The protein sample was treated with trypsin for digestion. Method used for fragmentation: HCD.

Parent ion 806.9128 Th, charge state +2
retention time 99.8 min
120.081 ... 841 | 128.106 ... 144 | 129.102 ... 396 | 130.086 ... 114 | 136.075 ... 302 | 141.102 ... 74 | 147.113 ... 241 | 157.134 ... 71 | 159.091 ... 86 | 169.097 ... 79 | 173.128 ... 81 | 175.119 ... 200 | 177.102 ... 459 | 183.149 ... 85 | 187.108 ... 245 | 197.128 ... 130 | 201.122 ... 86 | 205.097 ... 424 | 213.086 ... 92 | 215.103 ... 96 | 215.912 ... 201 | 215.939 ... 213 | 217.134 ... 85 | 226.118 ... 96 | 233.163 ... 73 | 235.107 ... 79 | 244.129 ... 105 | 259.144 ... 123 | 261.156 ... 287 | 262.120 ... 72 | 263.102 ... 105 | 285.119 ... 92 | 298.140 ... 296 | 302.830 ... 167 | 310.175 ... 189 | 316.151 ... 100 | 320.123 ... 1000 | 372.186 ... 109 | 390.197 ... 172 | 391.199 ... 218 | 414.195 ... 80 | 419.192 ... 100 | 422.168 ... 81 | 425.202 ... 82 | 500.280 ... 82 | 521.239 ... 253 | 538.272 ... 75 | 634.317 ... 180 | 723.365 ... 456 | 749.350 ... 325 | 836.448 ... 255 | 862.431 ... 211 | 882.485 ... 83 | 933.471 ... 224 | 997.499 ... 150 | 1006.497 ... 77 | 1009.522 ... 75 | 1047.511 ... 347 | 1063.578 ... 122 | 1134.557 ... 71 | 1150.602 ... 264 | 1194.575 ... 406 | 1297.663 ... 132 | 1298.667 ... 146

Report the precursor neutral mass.
1611.811 Da, where the mass equals 2 times (m/z − 1.00728).

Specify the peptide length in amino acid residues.
Residue count: 14.

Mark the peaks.
y1+ +K = 147.113; y2+ +Y = 310.175; y3+ +D = 425.202; y6+ +GQL = 723.365; y7+ +I = 836.448; y9+ +NL = 1063.578; y10+ +S = 1150.602; y11+ +F = 1297.663; b3+ +DSI = 316.151; y1-H2O+ = 129.102; y1-NH3+ = 130.086; b3-H2O+ = 298.140; internal-GQLD = 414.195; immonium F = 120.081; immonium Y = 136.075; y11+ 13C = 1298.667

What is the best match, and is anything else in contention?
  DSIFSNLIGQLDYK (very high)

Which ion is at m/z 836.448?
The peak at m/z 836.448 is y7+: the last 7 residues (IGQLDYK), charge 1+.

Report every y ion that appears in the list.
y1, y2, y3, y6, y7, y9, y10 and y11.

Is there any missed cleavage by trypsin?
The peptide contains none.